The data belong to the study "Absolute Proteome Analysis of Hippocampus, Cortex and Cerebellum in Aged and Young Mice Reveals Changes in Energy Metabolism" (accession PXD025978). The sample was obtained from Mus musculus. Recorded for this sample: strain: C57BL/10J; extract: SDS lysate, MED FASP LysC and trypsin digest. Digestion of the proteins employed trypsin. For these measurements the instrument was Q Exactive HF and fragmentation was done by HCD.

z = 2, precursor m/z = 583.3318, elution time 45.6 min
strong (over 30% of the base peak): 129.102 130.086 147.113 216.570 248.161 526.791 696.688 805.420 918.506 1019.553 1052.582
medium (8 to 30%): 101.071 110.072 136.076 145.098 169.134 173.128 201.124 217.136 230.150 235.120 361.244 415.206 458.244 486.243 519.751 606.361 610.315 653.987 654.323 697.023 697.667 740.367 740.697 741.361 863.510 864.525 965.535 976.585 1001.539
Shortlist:
  ISLYRGDITK - 99%
Intensity explained: 53%
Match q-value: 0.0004
Protein match: ADP-ribose glycohydrolase MACROD1 (Macrod1, Q922B1)
Location: 152-161
Protein's organism: Mus musculus
Precursor neutral mass: 1164.649 Da
Residues the ladder does not order: L3-D7
Annotation: 129.102 [y1-H2O] | 130.086 [y1-NH3] | 136.076 [imm(Y)] | 147.113 [y1] | 173.128 [a2] | 201.124 [b2] | 230.150 [y2-H2O] | 248.161 [y2] | 361.244 [y3] | 526.791 [y9^2] | 805.420 [b7] | 918.506 [b8] | 965.535 [y8] | 1001.539 [b9-H2O] | 1019.553 [b9] | 1052.582 [y9]